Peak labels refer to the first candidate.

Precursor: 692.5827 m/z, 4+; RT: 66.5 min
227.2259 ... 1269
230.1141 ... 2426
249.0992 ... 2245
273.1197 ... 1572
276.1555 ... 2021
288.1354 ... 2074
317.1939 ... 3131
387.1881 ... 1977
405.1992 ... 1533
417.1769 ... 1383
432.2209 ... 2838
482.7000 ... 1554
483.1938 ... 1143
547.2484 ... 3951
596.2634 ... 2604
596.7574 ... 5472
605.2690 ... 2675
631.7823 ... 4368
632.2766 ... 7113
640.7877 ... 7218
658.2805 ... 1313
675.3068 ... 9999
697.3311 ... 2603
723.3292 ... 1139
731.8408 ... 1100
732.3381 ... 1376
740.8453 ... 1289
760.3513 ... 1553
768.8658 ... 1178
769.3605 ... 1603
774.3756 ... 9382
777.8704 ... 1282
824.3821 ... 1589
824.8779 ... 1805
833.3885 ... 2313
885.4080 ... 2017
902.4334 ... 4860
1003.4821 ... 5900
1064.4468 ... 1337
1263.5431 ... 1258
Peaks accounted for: {"317.1939": "y3 +AAR", "432.2209": "y4 +D", "547.2484": "y5 +D", "675.3068": "y6 +Q", "774.3756": "y7 +V", "902.4334": "y8 +Q", "1003.4821": "y9 +T", "605.2690": "b10++", "640.7877": "b11++ +A", "697.3311": "b12++ +L", "740.8453": "b13++ +S", "769.3605": "b14++ +G", "833.3885": "b15++ +Q", "658.2805": "y6-NH3", "885.4080": "y8-NH3", "249.0992": "b2-NH3", "482.7000": "b8-H2O++", "483.1938": "b8-NH3++", "1064.4468": "b9-NH3", "596.2634": "b10-H2O++", "596.7574": "b10-NH3++", "1263.5431": "b11-NH3", "631.7823": "b11-H2O++", "632.2766": "b11-NH3++", "731.8408": "b13-H2O++", "732.3381": "b13-NH3++", "760.3513": "b14-H2O++", "824.3821": "b15-H2O++", "824.8779": "b15-NH3++", "230.1141": "internal TQ", "273.1197": "internal SGQ"}
First choice: QHTAYEHDVQALSGQVTQVQDDAAR (prob. 0.99)
Modifications: none; Elemental formula: C115H179N37O43; Matched intensity: 88%; Source protein: Spectrin beta chain (sptbn2, A0AB32TRJ9); Protein positions: 1853-1877; Organism: Danio rerio; Neutral mass: 2766.302 Da; Order not fixed by the main ion series: Q1-Q10, A23-R25

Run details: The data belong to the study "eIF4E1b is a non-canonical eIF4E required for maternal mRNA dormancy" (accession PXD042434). The sample analysed here came from Danio rerio. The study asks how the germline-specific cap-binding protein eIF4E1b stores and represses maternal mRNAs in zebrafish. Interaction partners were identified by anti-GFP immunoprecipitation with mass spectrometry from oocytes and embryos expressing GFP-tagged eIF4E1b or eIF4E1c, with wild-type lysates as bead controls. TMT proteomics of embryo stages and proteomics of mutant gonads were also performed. The protease here was trypsin. The method of fragmentation was HCD.